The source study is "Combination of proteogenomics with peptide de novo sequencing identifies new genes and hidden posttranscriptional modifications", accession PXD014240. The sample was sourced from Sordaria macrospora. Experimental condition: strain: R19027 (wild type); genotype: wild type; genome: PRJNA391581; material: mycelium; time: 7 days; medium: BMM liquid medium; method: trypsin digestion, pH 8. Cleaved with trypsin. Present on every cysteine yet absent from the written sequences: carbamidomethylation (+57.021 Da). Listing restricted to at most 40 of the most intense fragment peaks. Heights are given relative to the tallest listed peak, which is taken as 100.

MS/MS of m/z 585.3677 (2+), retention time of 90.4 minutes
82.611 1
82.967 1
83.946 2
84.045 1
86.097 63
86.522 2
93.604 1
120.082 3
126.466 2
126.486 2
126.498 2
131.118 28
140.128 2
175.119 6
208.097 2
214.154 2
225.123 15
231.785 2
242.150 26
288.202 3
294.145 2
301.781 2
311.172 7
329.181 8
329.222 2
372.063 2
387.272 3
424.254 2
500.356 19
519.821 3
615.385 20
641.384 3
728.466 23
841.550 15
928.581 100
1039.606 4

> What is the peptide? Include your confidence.
LQSLLDLVLR
Reliability: 0.99
Other possibilities: nothing close

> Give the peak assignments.
175.119 -> y1 +R; 288.202 -> y2 +L; 387.272 -> y3 +V; 500.356 -> y4 +L; 615.385 -> y5 +D; 728.466 -> y6 +L; 841.550 -> y7 +L; 928.581 -> y8 +S; 242.150 -> b2 +LQ; 329.181 -> b3 +S; 1039.606 -> y9-NH3; 519.821 -> y9-H2O 2+; 225.123 -> b2-NH3; 311.172 -> b3-H2O; 424.254 -> b4-H2O; 214.154 -> a2; 84.045 -> imm Q-NH3; 86.097 -> imm L/I

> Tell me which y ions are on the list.
y1, y2, y3, y4, y5, y6, y7 and y8.